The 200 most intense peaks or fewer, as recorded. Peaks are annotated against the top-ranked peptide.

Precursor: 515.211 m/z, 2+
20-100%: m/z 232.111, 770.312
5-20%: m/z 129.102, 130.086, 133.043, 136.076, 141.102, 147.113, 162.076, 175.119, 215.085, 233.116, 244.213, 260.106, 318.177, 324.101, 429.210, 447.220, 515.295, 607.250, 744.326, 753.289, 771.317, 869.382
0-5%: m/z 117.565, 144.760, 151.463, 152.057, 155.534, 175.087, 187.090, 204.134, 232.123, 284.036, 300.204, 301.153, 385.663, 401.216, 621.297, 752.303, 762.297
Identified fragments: y1-18 129.10, y1-17 130.09, a1 133.04, immonium Y 136.08, y1 147.11, y2 204.13, a2 232.11, a2 M+1 233.12, b2 260.11, y3-17 301.15, y3 318.18, internal YC[Carbamidomethyl] 324.10, y6^2+ 385.66, y4-18 429.21, y4 447.22, y5 607.25, y6-18 752.30, y6-17 753.29, y6 770.31, y6 M+1 771.32, y7 869.38
Call: C[Carbamidomethyl]VYC[Carbamidomethyl]ENGK
Estimated confidence: 99%
Modifications: carbamidomethylation on C1 and carbamidomethylation on C4; Chemical formula: C41H64N12O15S2; Matched intensity: 73%; Cleavages seen: 7 of 7; From protein: Gal/GalNAc lectin subunit Igl2 (EHI_065330, C4M6L0); Residues: 86-93; Precursor neutral mass: 1028.407 Da; Residues the ladder does not order: none

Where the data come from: Taxonomy: Entamoeba histolytica HM-1:IMSS. Experimental condition: strain: HM-1:IMSS; material: trophozoites; genotype: HA-EhRacM overexpression; treatment: DSP crosslinking; medium: BIS medium; extract: anti-HA co-immunoprecipitation eluate. The peptides come from proteins digested with trypsin. The mass spectrometer used for acquisition was Orbitrap Fusion Lumos.